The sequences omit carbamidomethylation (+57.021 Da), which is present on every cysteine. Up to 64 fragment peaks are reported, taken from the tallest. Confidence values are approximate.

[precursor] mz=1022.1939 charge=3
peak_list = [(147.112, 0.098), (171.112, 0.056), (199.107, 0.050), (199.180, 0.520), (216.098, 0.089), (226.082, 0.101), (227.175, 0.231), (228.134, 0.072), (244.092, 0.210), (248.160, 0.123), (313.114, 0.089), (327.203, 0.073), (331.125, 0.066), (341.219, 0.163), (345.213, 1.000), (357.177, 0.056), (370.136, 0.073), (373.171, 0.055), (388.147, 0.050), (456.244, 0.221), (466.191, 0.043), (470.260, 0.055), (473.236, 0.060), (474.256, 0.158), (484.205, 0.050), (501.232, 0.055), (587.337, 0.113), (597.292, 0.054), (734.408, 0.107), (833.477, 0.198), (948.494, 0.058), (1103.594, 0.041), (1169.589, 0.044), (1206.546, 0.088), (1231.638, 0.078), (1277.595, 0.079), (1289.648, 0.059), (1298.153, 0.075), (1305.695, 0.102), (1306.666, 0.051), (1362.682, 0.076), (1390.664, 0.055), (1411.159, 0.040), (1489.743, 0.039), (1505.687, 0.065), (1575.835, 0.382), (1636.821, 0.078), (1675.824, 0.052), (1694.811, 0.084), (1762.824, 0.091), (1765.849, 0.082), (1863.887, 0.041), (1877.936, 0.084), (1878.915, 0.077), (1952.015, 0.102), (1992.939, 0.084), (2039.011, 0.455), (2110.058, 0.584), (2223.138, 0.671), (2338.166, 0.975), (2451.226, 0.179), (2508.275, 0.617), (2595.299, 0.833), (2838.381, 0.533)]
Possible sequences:
1. LINESGIDLASNFDNRPFIDVFLEPTK [99%]
PTMs: none
Calculated monoisotopic mass: 3063.5553 Da
Share of listed intensity explained: 86%
Bond coverage: 19 of 26
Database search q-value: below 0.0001
From protein: Phosphoribosylformylglycinamidine cyclo-ligase (purM, P67721)
Observed mass: 3063.560 Da
Ions assigned: [(147.112, "y1"), (248.160, "y2"), (345.213, "y3"), (474.256, "y4"), (587.337, "y5"), (734.408, "y6"), (833.477, "y7"), (948.494, "y8"), (1305.695, "y11"), (1575.835, "y13"), (2039.011, "y17"), (2110.058, "y18"), (2223.138, "y19"), (2338.166, "y20"), (1169.589, "y20²⁺"), (2451.226, "y21"), (2508.275, "y22"), (2595.299, "y23"), (1298.153, "y23²⁺"), (1362.682, "y24²⁺"), (2838.381, "y25"), (227.175, "b2"), (341.219, "b3"), (470.260, "b4"), (327.203, "y3-H2O"), (456.244, "y4-H2O"), (1289.648, "y23-NH3²⁺"), (597.292, "b6-NH3"), (199.180, "a2"), (171.112, "internal GI"), (199.107, "internal PT"), (216.098, "internal NE-CO"), (226.082, "internal NE-H2O"), (228.134, "internal IN"), (244.092, "internal NE"), (313.114, "internal NES-H2O"), (331.125, "internal NES"), (357.177, "internal INE"), (373.171, "internal SGID"), (388.147, "internal NESG"), (473.236, "internal PFID")]

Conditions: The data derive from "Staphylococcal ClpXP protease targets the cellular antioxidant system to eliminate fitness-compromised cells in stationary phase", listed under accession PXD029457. Species: Staphylococcus aureus. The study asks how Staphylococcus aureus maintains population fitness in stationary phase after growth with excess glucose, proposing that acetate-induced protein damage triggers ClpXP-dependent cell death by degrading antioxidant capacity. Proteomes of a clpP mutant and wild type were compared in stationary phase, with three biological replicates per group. Digest: trypsin. The peptides were measured on Orbitrap Fusion Lumos.